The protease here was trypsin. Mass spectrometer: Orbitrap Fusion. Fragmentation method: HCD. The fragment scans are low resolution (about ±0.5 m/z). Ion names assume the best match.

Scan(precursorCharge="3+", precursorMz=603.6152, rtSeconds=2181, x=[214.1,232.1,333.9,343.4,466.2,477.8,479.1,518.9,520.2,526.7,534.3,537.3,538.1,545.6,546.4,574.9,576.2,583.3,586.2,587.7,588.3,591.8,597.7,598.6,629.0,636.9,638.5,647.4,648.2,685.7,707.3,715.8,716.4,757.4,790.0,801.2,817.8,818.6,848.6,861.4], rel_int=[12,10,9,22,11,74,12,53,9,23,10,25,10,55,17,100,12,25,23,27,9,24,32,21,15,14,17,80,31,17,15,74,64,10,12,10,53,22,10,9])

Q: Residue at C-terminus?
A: It is arginine (R).

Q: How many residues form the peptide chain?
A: A total of 16 residues.

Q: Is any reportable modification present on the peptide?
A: No.

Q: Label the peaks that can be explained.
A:
y_5 537.3
y_9²⁺ 518.9
y_10²⁺ 583.3
y_11²⁺ 647.4
y_15²⁺ 861.4
y_15³⁺ 574.9
b_11²⁺ 636.9
y_5-NH3 520.2
y_11-H2O²⁺ 638.5
b_3-H2O or y_2-H2O 214.1
y_2 or b_3 232.1
y_12³⁺ or b_13³⁺ 477.8
b_14³⁺ or y_13³⁺ 526.7
y_14³⁺ or b_15³⁺ 545.6
b_13²⁺ or y_12²⁺ 715.8
b_15²⁺ or y_14²⁺ 817.8
precursor-H2O³⁺ 597.7
y_5 iso1 538.1

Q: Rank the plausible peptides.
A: SSGFHQELRDDTGFGR (prob. 0.99)

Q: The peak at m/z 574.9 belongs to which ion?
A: At m/z 574.9: y_15³⁺, corresponding to the last 15 residues (SGFHQELRDDTGFGR), charge 3+.